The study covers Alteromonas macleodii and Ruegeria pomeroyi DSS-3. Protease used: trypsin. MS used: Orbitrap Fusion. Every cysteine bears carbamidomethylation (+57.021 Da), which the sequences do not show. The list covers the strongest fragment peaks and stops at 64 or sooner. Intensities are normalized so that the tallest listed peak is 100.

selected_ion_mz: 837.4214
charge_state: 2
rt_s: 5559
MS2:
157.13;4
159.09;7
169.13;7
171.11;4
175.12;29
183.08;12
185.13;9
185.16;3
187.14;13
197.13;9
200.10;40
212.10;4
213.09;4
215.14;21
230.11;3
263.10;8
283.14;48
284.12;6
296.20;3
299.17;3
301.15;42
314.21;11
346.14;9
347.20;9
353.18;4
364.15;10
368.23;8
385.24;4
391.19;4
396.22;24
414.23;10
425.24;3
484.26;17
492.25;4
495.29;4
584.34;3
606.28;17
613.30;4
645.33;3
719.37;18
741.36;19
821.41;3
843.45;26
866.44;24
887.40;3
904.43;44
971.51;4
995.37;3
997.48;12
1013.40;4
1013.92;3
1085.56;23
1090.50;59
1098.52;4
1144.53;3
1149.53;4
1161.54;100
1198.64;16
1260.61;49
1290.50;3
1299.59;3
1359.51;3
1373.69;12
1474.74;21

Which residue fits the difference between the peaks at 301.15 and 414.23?
With a residue mass of 113.08, leucine or isoleucine (L/I) matches the gap of 113.08.

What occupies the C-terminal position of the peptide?
Arginine, i.e. R.

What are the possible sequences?
AQTLVAWYQEHATR [confident]

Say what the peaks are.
{"imm. W": 159.09, "internal VA": 171.11, "y1": 175.12, "b2-NH3": 183.08, "internal TL-CO": 187.14, "internal TL-H2O": 197.13, "b2": 200.10, "internal QT-H2O": 212.10, "internal TL": 215.14, "internal QT": 230.11, "b3-H2O": 283.14, "b3-NH3": 284.12, "internal TLV-H2O": 296.20, "b3": 301.15, "internal TLV": 314.21, "y3": 347.20, "internal TLVA": 385.24, "b4-H2O": 396.22, "b4": 414.23, "y4": 484.26, "b5-H2O": 495.29, "b6": 584.34, "y5": 613.30, "y6": 741.36, "y7-NH3": 887.40, "y7": 904.43, "y8": 1090.50, "y9": 1161.54, "y10": 1260.61, "y11": 1373.69, "y12": 1474.74}